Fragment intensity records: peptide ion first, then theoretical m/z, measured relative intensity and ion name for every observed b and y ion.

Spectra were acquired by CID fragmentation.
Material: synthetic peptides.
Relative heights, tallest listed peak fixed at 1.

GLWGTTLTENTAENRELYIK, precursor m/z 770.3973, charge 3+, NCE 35
- 977.00 (int. 1.000) <y17^2>
- 1070.04 (int. 0.487) <y18^2>
- 790.90 (int. 0.463) <y13^2>
- 897.97 (int. 0.425) <y15^2>
- 948.49 (int. 0.313) <y16^2>
- 847.44 (int. 0.288) <y14^2>
- 740.38 (int. 0.200) <y12^2>
- 675.85 (int. 0.150) <y11^2>
- 729.39 (int. 0.113) <b7>
- 515.26 (int. 0.062) <b5>
- 959.48 (int. 0.062) <b9>
- 357.19 (int. 0.050) <b3>
- 414.21 (int. 0.050) <b4>
- 532.79 (int. 0.050) <y8^2>
- 568.31 (int. 0.050) <y9^2>
- 616.31 (int. 0.050) <b6>
- 935.53 (int. 0.050) <y7>
- 1073.53 (int. 0.050) <b10>
- 665.39 (int. 0.038) <y5>
- 822.90 (int. 0.038) <b15^2>
- 887.42 (int. 0.038) <b16^2>
- 1025.50 (int. 0.038) <b18^2>
- 1082.04 (int. 0.038) <b19^2>
- 468.27 (int. 0.025) <y7^2>
- 536.34 (int. 0.025) <y4>
- 618.83 (int. 0.025) <y10^2>
- 821.49 (int. 0.025) <y6>
- 830.44 (int. 0.025) <b8>
- 268.68 (int. 0.013) <y4^2>
- 423.26 (int. 0.013) <y3>
- 943.97 (int. 0.013) <b17^2>
- 1064.57 (int. 0.013) <y8>

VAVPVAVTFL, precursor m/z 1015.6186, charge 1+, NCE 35
- 746.44 (int. 1.000) <y7>
- 884.52 (int. 0.980) <b9>
- 537.34 (int. 0.580) <b6>
- 636.41 (int. 0.480) <b7>
- 367.23 (int. 0.250) <b4>
- 845.51 (int. 0.180) <y8>
- 737.46 (int. 0.170) <b8>
- 466.30 (int. 0.110) <b5>
- 550.32 (int. 0.050) <y5>

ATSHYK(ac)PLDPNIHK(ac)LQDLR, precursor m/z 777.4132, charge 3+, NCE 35
- 638.36 (int. 1.000) <y10^2>
- 1055.52 (int. 0.550) <b9>
- 1022.02 (int. 0.490) <b17^2>
- 758.88 (int. 0.370) <b13^2>
- 288.20 (int. 0.210) <y2>
- 730.35 (int. 0.160) <b6>
- 800.94 (int. 0.140) <y13^2>
- 886.00 (int. 0.120) <y14^2>
- 951.54 (int. 0.090) <y7>
- 967.53 (int. 0.090) <y15^2>
- 814.48 (int. 0.070) <y6>
- 843.93 (int. 0.070) <b14^2>
- 752.42 (int. 0.060) <y12^2>
- 900.48 (int. 0.060) <b15^2>
- 644.37 (int. 0.050) <y5>
- 695.88 (int. 0.050) <y11^2>
- 560.25 (int. 0.040) <b5>
- 690.35 (int. 0.040) <b12^2>
- 476.27 (int. 0.030) <y7^2>
- 531.29 (int. 0.030) <y4>
- 940.49 (int. 0.030) <b8>
- 964.50 (int. 0.030) <b16^2>
- 1078.56 (int. 0.030) <b18^2>
- 1130.10 (int. 0.030) <y18^2>
- 1275.72 (int. 0.030) <y10>
- 403.23 (int. 0.020) <y3>
- 414.21 (int. 0.020) <b7^2>
- 528.26 (int. 0.020) <b9^2>
- 576.79 (int. 0.020) <b10^2>
- 589.84 (int. 0.020) <y9^2>
- 633.81 (int. 0.020) <b11^2>
- 1036.06 (int. 0.020) <y16^2>
- 1064.62 (int. 0.020) <y8>
- 1079.57 (int. 0.020) <y17^2>
- 397.18 (int. 0.010) <b4>
- 407.74 (int. 0.010) <y6^2>
- 827.40 (int. 0.010) <b7>
- 1266.61 (int. 0.010) <b11>
- 1379.70 (int. 0.010) <b12>

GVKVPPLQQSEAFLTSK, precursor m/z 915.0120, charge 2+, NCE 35
- 1445.76 (int. 1.000) <y13>
- 723.39 (int. 0.500) <y13^2>
- 384.26 (int. 0.240) <b4>
- 882.46 (int. 0.200) <y8>
- 772.92 (int. 0.080) <y14^2>
- 836.97 (int. 0.080) <y15^2>
- 1348.71 (int. 0.050) <y12>
- 1544.83 (int. 0.050) <y14>
- 886.50 (int. 0.040) <y16^2>
- 841.96 (int. 0.030) <b16^2>
- 666.38 (int. 0.020) <y6>
- 691.45 (int. 0.020) <b7>
- 798.44 (int. 0.020) <b15^2>
- 1010.52 (int. 0.020) <y9>
- 1138.57 (int. 0.020) <y10>
- 1163.64 (int. 0.020) <b11>
- 1494.83 (int. 0.020) <b14>
- 285.19 (int. 0.010) <b3>
- 595.34 (int. 0.010) <y5>
- 795.42 (int. 0.010) <y7>
- 819.51 (int. 0.010) <b8>
- 1595.88 (int. 0.010) <b15>

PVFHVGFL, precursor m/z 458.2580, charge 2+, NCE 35
- 719.39 (int. 1.000) <y6>
- 392.71 (int. 0.951) <b7^2>
- 435.26 (int. 0.573) <y4>
- 784.41 (int. 0.512) <b7>
- 637.35 (int. 0.390) <b6>
- 580.32 (int. 0.342) <b5>
- 481.26 (int. 0.305) <b4>
- 279.17 (int. 0.293) <y2>
- 197.13 (int. 0.244) <b2>
- 319.18 (int. 0.171) <b6^2>
- 818.46 (int. 0.171) <y7>
- 336.19 (int. 0.085) <y3>
- 572.32 (int. 0.061) <y5>
- 132.10 (int. 0.037) <y1>
- 290.67 (int. 0.037) <b5^2>
- 344.20 (int. 0.037) <b3>

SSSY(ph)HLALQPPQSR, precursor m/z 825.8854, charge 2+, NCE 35
- 584.32 (int. 1.000) <y5>
- 1067.46 (int. 0.810) <b9>
- 712.37 (int. 0.260) <y6>
- 939.40 (int. 0.200) <b8>
- 896.49 (int. 0.180) <y8>
- 755.28 (int. 0.170) <b6>
- 782.37 (int. 0.120) <y13^2>
- 642.19 (int. 0.090) <b5>
- 695.31 (int. 0.090) <b12^2>
- 487.26 (int. 0.050) <y4>
- 738.83 (int. 0.050) <b13^2>
- 1009.58 (int. 0.050) <y9>
- 505.13 (int. 0.030) <b4>
- 573.82 (int. 0.030) <y10^2>
- 582.76 (int. 0.030) <b10^2>
- 1146.64 (int. 0.030) <y10>
- 631.28 (int. 0.020) <b11^2>
- 1164.51 (int. 0.020) <b10>
- 262.10 (int. 0.010) <b3>
- 390.21 (int. 0.010) <y3>
- 470.20 (int. 0.010) <b8^2>
- 1389.62 (int. 0.010) <b12>